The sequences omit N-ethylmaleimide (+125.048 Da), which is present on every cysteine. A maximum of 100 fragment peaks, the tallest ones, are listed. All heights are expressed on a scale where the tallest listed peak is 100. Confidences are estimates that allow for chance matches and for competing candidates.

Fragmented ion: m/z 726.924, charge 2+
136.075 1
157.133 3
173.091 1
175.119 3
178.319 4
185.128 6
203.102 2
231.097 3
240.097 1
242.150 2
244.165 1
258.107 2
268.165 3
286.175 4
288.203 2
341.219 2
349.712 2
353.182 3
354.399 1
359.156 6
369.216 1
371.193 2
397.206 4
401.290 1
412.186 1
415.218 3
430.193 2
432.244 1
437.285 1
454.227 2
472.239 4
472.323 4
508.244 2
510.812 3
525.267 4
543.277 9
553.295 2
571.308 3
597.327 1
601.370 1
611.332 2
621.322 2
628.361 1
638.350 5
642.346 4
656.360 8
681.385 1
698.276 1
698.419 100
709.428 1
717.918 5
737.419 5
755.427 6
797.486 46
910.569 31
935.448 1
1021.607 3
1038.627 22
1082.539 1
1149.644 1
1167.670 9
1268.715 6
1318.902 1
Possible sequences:
1) LATEQLVPEAIIR (very strong)
Mods: none | Molecular formula: C65H113N17O20 | Monoisotopic mass: 1451.8348 Da | Bonds covered: 11 of 12 | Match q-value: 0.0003
Interpreted peaks:
175.12  y(1)+
288.20  y(2)+
401.29  y(3)+
472.32  y(4)+
601.37  y(5)+
698.42  y(6)+
349.71  y(6)++
797.49  y(7)+
910.57  y(8)+
1038.63  y(9)+
1167.67  y(10)+
1268.72  y(11)+
185.13  b(2)+
286.18  b(3)+
415.22  b(4)+
543.28  b(5)+
656.36  b(6)+
755.43  b(7)+
681.39  y(6)-NH3+
1021.61  y(9)-NH3+
510.81  y(9)-H2O++
268.17  b(3)-H2O+
397.21  b(4)-H2O+
525.27  b(5)-H2O+
638.35  b(6)-H2O+
737.42  b(7)-H2O+
157.13  a(2)+
628.36  a(6)+
717.92  prec-H2O++
173.09  internal AT
203.10  internal TE-CO
231.10  internal TE
240.10  internal EQ-H2O
242.15  internal QL
258.11  internal EQ
341.22  internal QLV
353.18  internal EQL-H2O
359.16  internal TEQ
371.19  internal EQL
430.19  internal ATEQ
472.24  internal TEQL

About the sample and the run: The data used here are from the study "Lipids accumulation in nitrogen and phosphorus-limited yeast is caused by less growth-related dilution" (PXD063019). Species listed for the study: Yarrowia lipolytica and Rhodotorula toruloides. The sample: strain: IFO0880; material: cells; method: label-free data-dependent acquisition, Orbitrap Fusion Lumos. For digestion, trypsin was used. Fragmentation type: HCD.